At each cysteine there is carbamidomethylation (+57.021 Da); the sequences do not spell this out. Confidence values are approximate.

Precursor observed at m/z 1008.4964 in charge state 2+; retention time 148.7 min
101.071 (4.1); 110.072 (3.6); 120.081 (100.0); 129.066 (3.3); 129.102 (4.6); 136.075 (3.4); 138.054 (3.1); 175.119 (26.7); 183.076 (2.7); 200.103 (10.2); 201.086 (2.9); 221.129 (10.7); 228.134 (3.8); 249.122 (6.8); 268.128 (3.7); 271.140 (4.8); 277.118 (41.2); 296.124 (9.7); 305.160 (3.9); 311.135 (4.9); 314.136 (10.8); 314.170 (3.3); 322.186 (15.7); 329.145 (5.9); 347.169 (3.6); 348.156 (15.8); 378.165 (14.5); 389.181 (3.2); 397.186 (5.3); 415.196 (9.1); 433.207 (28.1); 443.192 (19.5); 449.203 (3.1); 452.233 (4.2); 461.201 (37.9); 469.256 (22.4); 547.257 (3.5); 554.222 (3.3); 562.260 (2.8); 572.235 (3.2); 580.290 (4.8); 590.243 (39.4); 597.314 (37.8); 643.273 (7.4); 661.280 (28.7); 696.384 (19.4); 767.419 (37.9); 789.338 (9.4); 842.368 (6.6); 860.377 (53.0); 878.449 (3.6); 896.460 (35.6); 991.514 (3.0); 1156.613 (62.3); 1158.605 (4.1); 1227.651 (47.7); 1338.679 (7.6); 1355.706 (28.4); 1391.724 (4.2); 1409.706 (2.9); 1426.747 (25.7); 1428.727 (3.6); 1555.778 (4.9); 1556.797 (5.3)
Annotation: imm(Q) at 101.071, imm(F) at 120.081, y1 at 175.119, internal EA-H2O at 183.076, internal AQ at 200.103, internal EA at 201.086, internal TF-CO at 221.129, internal VQ at 228.134, internal TF at 249.122, internal AQA at 271.140, internal FE at 277.118, b3-H2O at 296.124, y2-NH3 at 305.160, internal EAQ-H2O at 311.135, b3 at 314.136, internal LEA at 314.170, y2 at 322.186, internal EAQ at 329.145, internal QAF at 347.169, internal FEA at 348.156, internal TFE at 378.165, a4 at 433.207, b4-H2O at 443.192, internal TFEA at 449.203, y3-NH3 at 452.233, b4 at 461.201, y3 at 469.256, b5-H2O at 572.235, y4-NH3 at 580.290, b5 at 590.243, y4 at 597.314, b6-H2O at 643.273, b6 at 661.280, y5 at 696.384, y6 at 767.419, b7 at 789.338, b8-H2O at 842.368, b8 at 860.377, y7-H2O at 878.449, y7 at 896.460, y9 at 1156.613, y10 at 1227.651, y11-NH3 at 1338.679, y11 at 1355.706, y12-NH3 at 1409.706, y12 at 1426.747, y13 at 1555.778
Peptide: [-17.0265]-QTTFEAQAFLEAVQFFR
Probability correct: 99%
Modifications: cyclisation to pyroglutamate on the N-terminus
Explained intensity: 93%
Cleavages seen: 13 of 16
Order not fixed by the main ion series: Q1-T3, F9-L10

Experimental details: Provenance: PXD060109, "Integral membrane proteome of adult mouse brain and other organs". The material is from Mus musculus. Membrane preparations extracted with 100 mM Na2CO3 pH 11, pellets solubilized in ComplexioLyte91, short SDS-PAGE, in-gel tryptic digestion; nanoLC C18 reversed-phase, LTQ Orbitrap XL (also Q Exactive HF-X), label-free quantification. The sample: genotype: wild type; material: bladder; extract: integral membrane fraction (carbonate-extracted); time: adult. Proteolysis: trypsin.